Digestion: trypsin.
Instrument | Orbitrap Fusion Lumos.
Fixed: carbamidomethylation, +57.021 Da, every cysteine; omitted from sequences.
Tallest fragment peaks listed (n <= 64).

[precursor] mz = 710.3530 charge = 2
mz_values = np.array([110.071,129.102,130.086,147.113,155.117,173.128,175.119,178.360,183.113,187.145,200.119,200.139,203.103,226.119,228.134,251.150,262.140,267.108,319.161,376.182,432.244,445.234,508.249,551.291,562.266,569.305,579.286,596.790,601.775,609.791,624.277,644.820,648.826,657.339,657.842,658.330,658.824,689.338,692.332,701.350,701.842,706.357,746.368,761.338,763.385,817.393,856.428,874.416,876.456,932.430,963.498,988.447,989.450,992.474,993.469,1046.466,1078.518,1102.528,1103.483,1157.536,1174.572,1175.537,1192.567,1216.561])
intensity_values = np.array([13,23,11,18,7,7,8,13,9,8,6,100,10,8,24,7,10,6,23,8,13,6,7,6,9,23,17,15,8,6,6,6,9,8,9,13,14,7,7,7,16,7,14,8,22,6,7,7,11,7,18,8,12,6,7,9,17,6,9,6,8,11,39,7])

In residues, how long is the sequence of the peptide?
It has 13 residues.

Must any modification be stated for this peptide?
Negative.

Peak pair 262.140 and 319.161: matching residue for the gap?
The match is glycine (G): gap 57.021, residue mass 57.021.

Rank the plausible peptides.
#1 NINDSLGHHIGDK - near certain

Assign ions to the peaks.
mz,ion
110.071,immonium H
129.102,y_1-H2O+
130.086,y_1-NH3+
147.113,y_1+
200.139,a_2+
228.134,b_2+
251.150,internal-HI
262.140,y_2+
319.161,y_3+
432.244,y_4+
551.291,y_5-H2O+
569.305,y_5+
596.790,y_11++
644.820,y_12-NH3++
689.338,y_6-NH3+
701.350,precursor-H2O++
701.842,precursor-NH3++
706.357,y_6+
746.368,y_7-NH3+
763.385,y_7+
876.456,y_8+
963.498,y_9+
988.447,b_9+
1078.518,y_10+
1174.572,y_11-H2O+
1175.537,y_11-NH3+
1192.567,y_11+

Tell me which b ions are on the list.
b2 and b9.